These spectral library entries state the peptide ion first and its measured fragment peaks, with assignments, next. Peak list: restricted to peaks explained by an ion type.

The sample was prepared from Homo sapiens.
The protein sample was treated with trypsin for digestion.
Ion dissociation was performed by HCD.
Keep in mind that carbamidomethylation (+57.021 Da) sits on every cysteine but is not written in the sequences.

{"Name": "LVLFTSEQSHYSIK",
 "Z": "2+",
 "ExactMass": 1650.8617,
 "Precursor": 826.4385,
 "peakList": [[120.081, 39, "imm. F"], [129.102, 16, "y1-18"], [136.076, 8, "imm. Y"], [147.113, 33, "y1"], [185.165, 80, "a2"], [213.160, 100, "b2"], [233.165, 15, "internal-LF-28"], [261.159, 12, "internal-LF"], [326.244, 35, "b3"], [510.295, 12, "y4"], [647.349, 16, "y5"], [663.823, 14, "y11^2+"], [720.358, 18, "y12^2+"], [862.440, 11, "y7"], [991.472, 13, "y8"], [1078.512, 44, "y9"], [1162.533, 11, "y10-17"], [1179.568, 65, "y10"], [1326.626, 56, "y11"], [1439.721, 36, "y12"]]}
Certainty: secure, 99%

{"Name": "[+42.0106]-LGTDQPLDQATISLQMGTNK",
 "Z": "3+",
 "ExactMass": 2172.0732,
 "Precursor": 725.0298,
 "peakList": [[101.071, 20, "imm. Q"], [129.102, 18, "y1-18"], [147.112, 14, "y1"], [187.144, 11, "internal-TI-28"], [195.113, 17, "b2-18"], [201.121, 10, "internal-IS"], [213.123, 13, "b2"], [215.139, 9, "internal-TI"], [244.092, 18, "internal-DQ"], [261.155, 10, "y2"], [314.169, 9, "b3"], [326.171, 18, "internal-PLD"], [419.219, 17, "y4"], [429.194, 16, "b4"], [454.224, 18, "internal-DQPL"], [539.241, 20, "b5-18"], [550.263, 26, "y5"], [557.254, 59, "b5"], [654.306, 9, "b6"], [661.290, 9, "y6-17"], [678.321, 27, "y6"], [767.387, 12, "b7"], [791.402, 25, "y7"], [799.912, 15, "y15-18^2+"], [878.439, 100, "y8"], [991.520, 33, "y9"], [1092.566, 44, "y10"], [1163.615, 18, "y11"], [1278.609, 33, "b12-17"]]}
Certainty: secure, 99%

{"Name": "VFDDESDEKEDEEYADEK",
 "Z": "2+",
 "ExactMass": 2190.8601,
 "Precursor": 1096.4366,
 "peakList": [[102.056, 20, "imm. E"], [120.081, 90, "imm. F"], [129.102, 99, "y1-18"], [130.087, 21, "y1-17"], [136.075, 27, "imm. Y"], [147.113, 65, "y1"], [203.067, 17, "internal-SD"], [219.149, 100, "a2"], [231.061, 18, "internal-DD"], [245.076, 79, "internal-DE"], [247.143, 18, "b2"], [258.145, 80, "y2-18"], [276.155, 82, "y2"], [332.108, 15, "internal-DES"], [342.095, 16, "internal-DDE-18"], [360.104, 22, "internal-DDE"], [378.130, 25, "internal-FDD"], [391.181, 73, "y3"], [462.220, 67, "y4"], [606.250, 15, "b5"], [625.280, 55, "y5"], [973.360, 16, "y16^2+"], [998.399, 24, "y8"], [1127.435, 22, "y9"], [1255.536, 23, "y10"]]}
Certainty: secure, 99%

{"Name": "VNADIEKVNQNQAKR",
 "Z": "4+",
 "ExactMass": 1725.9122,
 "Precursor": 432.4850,
 "peakList": [[158.092, 66, "y1-17"], [159.076, 15, "internal-AD-28"], [175.119, 70, "y1"], [186.087, 35, "internal-NA"], [186.123, 13, "a2"], [187.071, 16, "internal-AD"], [197.092, 21, "b2-17"], [201.123, 60, "internal-DI-28"], [214.118, 32, "b2"], [215.138, 12, "internal-IE-28"], [229.118, 18, "internal-DI"], [240.134, 65, "internal-EK-18"], [243.134, 10, "internal-IE"], [258.144, 20, "internal-EK"], [301.113, 15, "internal-NAD"], [303.213, 18, "y2"], [357.211, 12, "internal-EKV"], [358.160, 9, "internal-DIE"], [374.250, 50, "y3"], [421.218, 11, "y7-17^2+"], [429.729, 29, "y7^2+"], [443.250, 11, "y11^3+"], [479.264, 37, "y8^2+"], [502.308, 41, "y4"], [534.798, 26, "y9-17^2+"], [543.311, 64, "y9^2+"], [598.827, 30, "y10-18^2+"], [599.323, 53, "y5-17"], [607.832, 68, "y10^2+"], [616.351, 53, "y5"], [655.864, 12, "y11-17^2+"], [664.374, 34, "y11^2+"], [713.375, 17, "y12-17^2+"], [721.887, 45, "y12^2+"], [727.383, 14, "y6-17"], [744.410, 27, "y6"], [757.406, 12, "y13^2+"], [841.425, 32, "y7-17"], [858.452, 100, "y7"], [940.494, 19, "y8-17"], [957.521, 72, "y8"], [1085.614, 16, "y9"]]}
Certainty: secure, 99%